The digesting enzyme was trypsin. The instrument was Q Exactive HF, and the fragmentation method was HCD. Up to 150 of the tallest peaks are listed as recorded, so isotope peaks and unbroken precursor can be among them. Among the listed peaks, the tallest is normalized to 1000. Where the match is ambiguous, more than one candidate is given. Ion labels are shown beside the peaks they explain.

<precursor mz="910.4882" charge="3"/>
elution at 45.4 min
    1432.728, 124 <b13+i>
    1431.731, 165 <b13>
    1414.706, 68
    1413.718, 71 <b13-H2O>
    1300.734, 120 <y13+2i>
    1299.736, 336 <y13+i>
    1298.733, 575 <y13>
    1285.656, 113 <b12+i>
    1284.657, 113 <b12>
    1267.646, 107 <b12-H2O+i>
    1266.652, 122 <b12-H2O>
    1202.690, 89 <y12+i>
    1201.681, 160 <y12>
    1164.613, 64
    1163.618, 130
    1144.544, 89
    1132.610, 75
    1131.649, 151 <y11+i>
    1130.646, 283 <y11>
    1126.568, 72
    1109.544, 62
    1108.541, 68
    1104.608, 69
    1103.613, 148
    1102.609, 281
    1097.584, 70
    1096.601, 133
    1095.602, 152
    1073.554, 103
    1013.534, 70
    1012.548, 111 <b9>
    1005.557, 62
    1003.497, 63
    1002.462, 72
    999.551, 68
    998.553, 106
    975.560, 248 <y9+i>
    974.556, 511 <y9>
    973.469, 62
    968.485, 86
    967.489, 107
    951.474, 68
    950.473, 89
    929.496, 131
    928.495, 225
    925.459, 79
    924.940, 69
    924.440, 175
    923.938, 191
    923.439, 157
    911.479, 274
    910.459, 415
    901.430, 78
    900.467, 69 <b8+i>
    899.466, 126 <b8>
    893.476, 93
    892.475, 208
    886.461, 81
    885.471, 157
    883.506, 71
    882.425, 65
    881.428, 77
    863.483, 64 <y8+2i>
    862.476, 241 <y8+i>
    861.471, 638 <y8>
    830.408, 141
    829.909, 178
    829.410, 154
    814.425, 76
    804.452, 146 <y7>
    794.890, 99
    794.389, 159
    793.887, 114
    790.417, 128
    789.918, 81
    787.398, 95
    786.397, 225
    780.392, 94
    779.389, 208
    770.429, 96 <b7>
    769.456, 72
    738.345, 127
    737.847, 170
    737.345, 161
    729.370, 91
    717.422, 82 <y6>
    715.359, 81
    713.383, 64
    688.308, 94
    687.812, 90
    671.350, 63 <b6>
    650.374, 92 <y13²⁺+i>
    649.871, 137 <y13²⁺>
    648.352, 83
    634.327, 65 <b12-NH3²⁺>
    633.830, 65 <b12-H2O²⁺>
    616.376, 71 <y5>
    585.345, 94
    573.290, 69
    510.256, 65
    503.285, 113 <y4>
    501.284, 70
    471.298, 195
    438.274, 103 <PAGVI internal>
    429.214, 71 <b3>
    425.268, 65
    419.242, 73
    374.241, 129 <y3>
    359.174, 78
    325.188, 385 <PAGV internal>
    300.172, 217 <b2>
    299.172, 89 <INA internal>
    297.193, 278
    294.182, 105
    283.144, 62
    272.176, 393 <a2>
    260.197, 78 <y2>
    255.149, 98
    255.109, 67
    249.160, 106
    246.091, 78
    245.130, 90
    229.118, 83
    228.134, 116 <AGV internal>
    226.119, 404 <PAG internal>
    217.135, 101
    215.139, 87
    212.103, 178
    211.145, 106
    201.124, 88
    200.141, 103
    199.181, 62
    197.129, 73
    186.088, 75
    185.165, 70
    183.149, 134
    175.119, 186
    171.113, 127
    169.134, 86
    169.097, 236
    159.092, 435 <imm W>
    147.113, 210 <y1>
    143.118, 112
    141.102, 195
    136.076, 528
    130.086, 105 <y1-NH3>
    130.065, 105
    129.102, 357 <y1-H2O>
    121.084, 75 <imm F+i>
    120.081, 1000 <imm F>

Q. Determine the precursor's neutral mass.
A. Using (m/z − 1.00728) × 3, the mass is 2728.443 Da.

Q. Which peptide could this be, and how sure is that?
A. WLEGGKVEINASFPAGVIGSTIENLK, confident, 99%

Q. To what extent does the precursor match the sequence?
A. By calculation the m/z is 910.4885, which means an error of -0.3 ppm.

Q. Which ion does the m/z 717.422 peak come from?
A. Ion y6 is the peak at m/z 717.422: the last 6 residues (TIENLK), charge 1+.